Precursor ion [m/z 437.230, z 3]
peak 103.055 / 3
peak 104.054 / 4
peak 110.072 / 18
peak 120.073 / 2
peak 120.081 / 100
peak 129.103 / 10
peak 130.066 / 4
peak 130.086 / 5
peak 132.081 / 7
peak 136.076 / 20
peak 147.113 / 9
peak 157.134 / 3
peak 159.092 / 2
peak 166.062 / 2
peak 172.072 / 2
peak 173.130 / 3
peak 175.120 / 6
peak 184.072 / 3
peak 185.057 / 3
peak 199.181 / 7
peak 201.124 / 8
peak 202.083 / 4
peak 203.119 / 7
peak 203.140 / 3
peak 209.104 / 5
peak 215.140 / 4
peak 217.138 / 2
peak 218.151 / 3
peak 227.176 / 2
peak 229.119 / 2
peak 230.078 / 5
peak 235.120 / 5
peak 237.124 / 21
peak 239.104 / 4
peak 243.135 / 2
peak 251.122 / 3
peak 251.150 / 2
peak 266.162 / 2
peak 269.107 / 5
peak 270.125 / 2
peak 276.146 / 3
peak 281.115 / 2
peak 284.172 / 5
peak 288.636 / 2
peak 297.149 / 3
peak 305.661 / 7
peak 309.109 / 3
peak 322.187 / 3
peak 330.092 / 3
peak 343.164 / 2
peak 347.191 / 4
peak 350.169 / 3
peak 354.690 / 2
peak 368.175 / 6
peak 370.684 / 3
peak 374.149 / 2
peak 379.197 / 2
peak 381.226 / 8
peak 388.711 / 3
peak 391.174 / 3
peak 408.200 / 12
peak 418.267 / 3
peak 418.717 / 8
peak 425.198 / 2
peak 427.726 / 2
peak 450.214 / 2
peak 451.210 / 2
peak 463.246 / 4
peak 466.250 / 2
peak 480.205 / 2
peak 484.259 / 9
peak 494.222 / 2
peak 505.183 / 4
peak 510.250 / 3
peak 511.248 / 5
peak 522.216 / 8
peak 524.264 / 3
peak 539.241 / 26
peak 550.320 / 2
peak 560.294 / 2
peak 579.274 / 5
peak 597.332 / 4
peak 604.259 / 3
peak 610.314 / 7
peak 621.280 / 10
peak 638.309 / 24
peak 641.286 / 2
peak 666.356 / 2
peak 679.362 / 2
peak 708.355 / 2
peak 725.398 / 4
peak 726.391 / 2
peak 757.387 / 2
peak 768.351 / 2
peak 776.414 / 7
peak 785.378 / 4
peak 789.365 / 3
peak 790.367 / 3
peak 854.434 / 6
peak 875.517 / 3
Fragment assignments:
- y_1 +K, 147.113
- y_3 +AE, 347.191
- y_4 +H, 484.259
- y_5 +L, 597.332
- y_6 +Q, 725.398
- y_7 +E, 854.434
- y_7²⁺, 427.726
- b_2 +ND, 230.078
- b_3 +L, 343.164
- y_1-H2O, 129.103
- y_1-NH3, 130.086
- y_2-NH3²⁺, 130.066
- y_6-NH3, 708.355
- y_6-NH3²⁺, 354.690
- y_7-H2O²⁺, 418.717
- a_2, 202.083
- Imm-H, 110.072
Proposed sequence: NDLLEQLHAEK
Estimated confidence: 98%
Runners-up: none
PTMs: none | Matched intensity: 17% | Measured neutral mass: 1308.668 Da

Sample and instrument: The proteins underwent trypsin digestion. Fragmented by HCD.